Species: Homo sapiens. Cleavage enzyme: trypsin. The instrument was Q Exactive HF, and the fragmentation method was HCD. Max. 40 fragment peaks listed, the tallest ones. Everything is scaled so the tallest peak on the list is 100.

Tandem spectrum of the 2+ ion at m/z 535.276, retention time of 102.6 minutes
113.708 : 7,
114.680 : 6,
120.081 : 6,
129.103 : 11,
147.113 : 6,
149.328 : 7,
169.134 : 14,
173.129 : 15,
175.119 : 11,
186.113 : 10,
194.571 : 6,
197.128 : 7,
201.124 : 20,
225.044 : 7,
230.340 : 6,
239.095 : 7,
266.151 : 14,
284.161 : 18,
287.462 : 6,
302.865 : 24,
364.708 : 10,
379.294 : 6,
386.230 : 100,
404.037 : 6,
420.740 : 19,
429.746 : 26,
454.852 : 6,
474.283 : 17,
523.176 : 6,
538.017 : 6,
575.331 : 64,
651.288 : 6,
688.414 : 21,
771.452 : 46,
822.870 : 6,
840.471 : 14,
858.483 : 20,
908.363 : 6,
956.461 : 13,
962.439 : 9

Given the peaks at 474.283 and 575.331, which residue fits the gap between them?
Between the peaks lies a gap of 101.048, matching threonine (T), for which the residue mass is 101.048.

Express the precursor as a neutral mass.
First m/z − 1.00728, then × 2: 1068.537 Da.

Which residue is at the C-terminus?
Arginine, written R.

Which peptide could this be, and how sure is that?
LST[+79.9663]ITWIR, 0.99

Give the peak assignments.
173.129 a2; 175.119 y1; 201.124 b2; 284.161 b3-H3PO4; 386.230 y6-H3PO4 2+; 429.746 y7-H3PO4 2+; 474.283 y3; 575.331 y4; 688.414 y5; 771.452 y6-H3PO4; 858.483 y7-H3PO4; 956.461 y7